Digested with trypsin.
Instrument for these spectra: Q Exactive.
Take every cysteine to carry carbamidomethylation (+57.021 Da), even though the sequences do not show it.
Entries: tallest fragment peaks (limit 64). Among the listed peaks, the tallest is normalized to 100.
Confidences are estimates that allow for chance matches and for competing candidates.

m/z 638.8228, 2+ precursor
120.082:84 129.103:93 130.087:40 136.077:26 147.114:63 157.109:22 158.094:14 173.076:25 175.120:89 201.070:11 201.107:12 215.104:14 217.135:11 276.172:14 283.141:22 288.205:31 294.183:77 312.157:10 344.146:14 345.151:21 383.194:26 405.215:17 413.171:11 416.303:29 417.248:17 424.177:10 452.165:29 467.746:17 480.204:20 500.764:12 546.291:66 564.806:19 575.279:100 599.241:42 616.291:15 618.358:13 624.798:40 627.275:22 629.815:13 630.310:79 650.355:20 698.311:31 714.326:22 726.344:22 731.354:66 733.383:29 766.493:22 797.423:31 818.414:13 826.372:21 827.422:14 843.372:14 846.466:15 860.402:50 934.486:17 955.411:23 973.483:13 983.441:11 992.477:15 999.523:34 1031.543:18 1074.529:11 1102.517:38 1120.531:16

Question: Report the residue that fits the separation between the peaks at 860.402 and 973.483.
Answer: Spacing 113.081 -> leucine or isoleucine (L/I), residue mass 113.084.

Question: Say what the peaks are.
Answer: y1 +R 175.12, y3 +IE 417.25, y4 +E 546.29, y8 992.48, y9 +Q 1120.53, b6 731.35, b7 +E 860.40, b8 +I 973.48, b9 +E 1102.52, y1-H2O 157.11, y1-NH3 158.09, b6-NH3 714.33, b7-NH3 843.37, a9 1074.53, precursor-H2O^2 629.82, precursor-NH3^2 630.31

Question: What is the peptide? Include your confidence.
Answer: RQSMLDEIER
Probability correct: 99%
Next best: none

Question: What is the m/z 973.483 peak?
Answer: The ion b8 gives the peak at m/z 973.483; it corresponds to the first 8 residues (RQSMLDEI), charge 1+.

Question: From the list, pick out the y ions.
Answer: y1, y3, y4, y8 and y9.